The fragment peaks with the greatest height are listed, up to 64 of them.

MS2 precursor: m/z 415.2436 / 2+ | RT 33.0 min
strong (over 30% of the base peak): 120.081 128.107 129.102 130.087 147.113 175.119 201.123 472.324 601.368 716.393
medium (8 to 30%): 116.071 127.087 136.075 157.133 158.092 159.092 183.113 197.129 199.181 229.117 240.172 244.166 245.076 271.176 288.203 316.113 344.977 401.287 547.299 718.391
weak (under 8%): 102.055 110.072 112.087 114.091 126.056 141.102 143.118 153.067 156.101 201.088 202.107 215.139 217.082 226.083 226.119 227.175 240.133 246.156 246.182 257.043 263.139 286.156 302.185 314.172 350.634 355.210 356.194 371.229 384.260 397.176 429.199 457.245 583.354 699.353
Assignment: IDEALLR (confidence 30%) or LDEALLR (confidence 30%) or LDEAIIR (confidence 30%)
Mass alone cannot separate the I and L versions.
Fragment ions for the first candidate: 102.06 immonium E, 112.09 immonium R-NH3, 158.09 y1-NH3, 175.12 y1, 199.18 int. LL-CO, 201.09 int. EA, 201.12 a2, 217.08 int. DE-CO, 227.18 int. LL, 229.12 b2, 245.08 int. DE, 271.18 y2-NH3, 288.20 y2, 314.17 int. EAL, 316.11 int. DEA, 384.26 y3-NH3, 401.29 y3, 429.20 b4, 472.32 y4, 583.35 y5-H2O, 601.37 y5, 716.39 y6

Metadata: The origin of the sample is Phaeodactylum tricornutum. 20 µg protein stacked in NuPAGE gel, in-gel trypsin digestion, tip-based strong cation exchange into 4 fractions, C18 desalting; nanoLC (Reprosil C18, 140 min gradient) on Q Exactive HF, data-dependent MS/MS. Recorded for this sample: strain: Pt1 CCMP2561; material: cells; time: 7 days. Proteins were subjected to digestion with trypsin. The instrument was Q Exactive HF, and the fragmentation method was HCD.